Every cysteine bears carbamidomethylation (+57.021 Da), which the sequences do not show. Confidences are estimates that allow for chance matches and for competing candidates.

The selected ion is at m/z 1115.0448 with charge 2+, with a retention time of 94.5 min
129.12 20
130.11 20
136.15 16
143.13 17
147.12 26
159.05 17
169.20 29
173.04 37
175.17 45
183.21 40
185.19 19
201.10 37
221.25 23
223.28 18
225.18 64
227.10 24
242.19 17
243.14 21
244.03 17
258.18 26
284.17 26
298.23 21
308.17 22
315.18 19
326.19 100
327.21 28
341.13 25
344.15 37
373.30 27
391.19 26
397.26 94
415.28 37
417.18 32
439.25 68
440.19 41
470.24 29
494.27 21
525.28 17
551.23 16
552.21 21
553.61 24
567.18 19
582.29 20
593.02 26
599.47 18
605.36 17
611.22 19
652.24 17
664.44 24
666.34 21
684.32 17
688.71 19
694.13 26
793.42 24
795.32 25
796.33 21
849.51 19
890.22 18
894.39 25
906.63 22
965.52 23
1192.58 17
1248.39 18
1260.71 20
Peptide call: WDHIQDVGDISQFELDAIK (90%)
Elemental formula: C100H149N25O33
Error: +0.0 ppm
Protein: Inorganic pyrophosphatase (ppa, I7FU54)
Residues: 142-160
Organism: Mycolicibacterium smegmatis
Measured neutral mass: 2228.075 Da
Order not fixed by the main ion series: W1-H3, Q5-D6, G8-D9, I10-I18
Interpreted peaks:
129.12 20 y1-H2O
130.11 20 y1-NH3
136.15 16 n/a
143.13 17 n/a
147.12 26 y1
159.05 17 n/a
169.20 29 n/a
173.04 37 n/a
175.17 45 n/a
183.21 40 n/a
185.19 19 n/a
201.10 37 n/a
221.25 23 n/a
223.28 18 n/a
225.18 64 n/a
227.10 24 n/a
242.19 17 y2-H2O
243.14 21 y2-NH3
244.03 17 n/a
258.18 26 n/a
284.17 26 b2-H2O
298.23 21 n/a
308.17 22 n/a
315.18 19 n/a
326.19 100 n/a
327.21 28 n/a
341.13 25 n/a
344.15 37 n/a
373.30 27 n/a
391.19 26 n/a
397.26 94 n/a
415.28 37 n/a
417.18 32 n/a
439.25 68 b3
440.19 41 n/a
470.24 29 n/a
494.27 21 n/a
525.28 17 n/a
551.23 16 n/a
552.21 21 b4
553.61 24 n/a
567.18 19 n/a
582.29 20 y10(2+)
593.02 26 n/a
599.47 18 n/a
605.36 17 n/a
611.22 19 n/a
652.24 17 a5
664.44 24 n/a
666.34 21 n/a
684.32 17 n/a
688.71 19 n/a
694.13 26 n/a
793.42 24 n/a
795.32 25 b6
796.33 21 n/a
849.51 19 n/a
890.22 18 n/a
894.39 25 b7
906.63 22 n/a
965.52 23 n/a
1192.58 17 n/a
1248.39 18 n/a
1260.71 20 y11-H2O

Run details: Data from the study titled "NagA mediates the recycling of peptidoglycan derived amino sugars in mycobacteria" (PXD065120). The specimen is from Mycolicibacterium smegmatis. The sample: material: whole cells; medium: Middlebrook 7H9; time: mid-exponential phase (OD600 0.8); genotype: wild type. Protein digestion was performed with trypsin. Instrument | Orbitrap Fusion. MS2 resolution: low (0.5 m/z tolerance).